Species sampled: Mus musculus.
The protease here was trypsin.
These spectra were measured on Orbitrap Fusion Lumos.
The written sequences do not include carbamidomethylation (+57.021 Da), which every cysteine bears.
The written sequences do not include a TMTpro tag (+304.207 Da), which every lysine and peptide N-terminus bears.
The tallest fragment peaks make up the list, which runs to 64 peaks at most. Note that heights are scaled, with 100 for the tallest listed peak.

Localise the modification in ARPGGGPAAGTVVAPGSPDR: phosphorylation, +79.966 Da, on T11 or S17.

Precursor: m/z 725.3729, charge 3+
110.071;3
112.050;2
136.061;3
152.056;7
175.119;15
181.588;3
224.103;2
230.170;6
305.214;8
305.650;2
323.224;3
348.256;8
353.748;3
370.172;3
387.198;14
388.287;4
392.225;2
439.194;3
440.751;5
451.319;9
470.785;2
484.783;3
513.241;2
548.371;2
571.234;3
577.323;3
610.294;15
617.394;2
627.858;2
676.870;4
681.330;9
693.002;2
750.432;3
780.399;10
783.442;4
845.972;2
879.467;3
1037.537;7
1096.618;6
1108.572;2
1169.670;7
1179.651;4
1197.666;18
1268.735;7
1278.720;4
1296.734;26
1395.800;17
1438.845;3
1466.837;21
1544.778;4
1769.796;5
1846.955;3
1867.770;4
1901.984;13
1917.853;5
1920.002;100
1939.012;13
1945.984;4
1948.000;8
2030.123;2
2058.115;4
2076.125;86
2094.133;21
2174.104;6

Judged by b11 at 1197.666, b12 at 1296.734 and b14 at 1466.837, the fit is to S17 and not to T11. The modification lies on S17, hence ARPGGGPAAGTVVAPGS(+79.97)PDR.

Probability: 99%
Ion assignments: 175.119 [y1], 305.214 [tag ion], 305.650 [y6-98(2+)], 348.256 [a1], 370.172 [y3-17], 387.198 [y3], 392.225 [b6-17(2+)], 440.751 [b7-17(2+)], 484.783 [b8(2+)], 513.241 [y5-98], 610.294 [y6-98], 681.330 [y7-98], 780.399 [y8-98], 783.442 [b6-17], 879.467 [y9-98], 1037.537 [y11-98], 1096.618 [b10], 1108.572 [y12-98], 1169.670 [a11], 1179.651 [b11-18], 1197.666 [b11], 1268.735 [a12], 1278.720 [b12-18], 1296.734 [b12], 1395.800 [b13], 1438.845 [a14], 1466.837 [b14], 1544.778 [y18-98], 2174.104 [parent]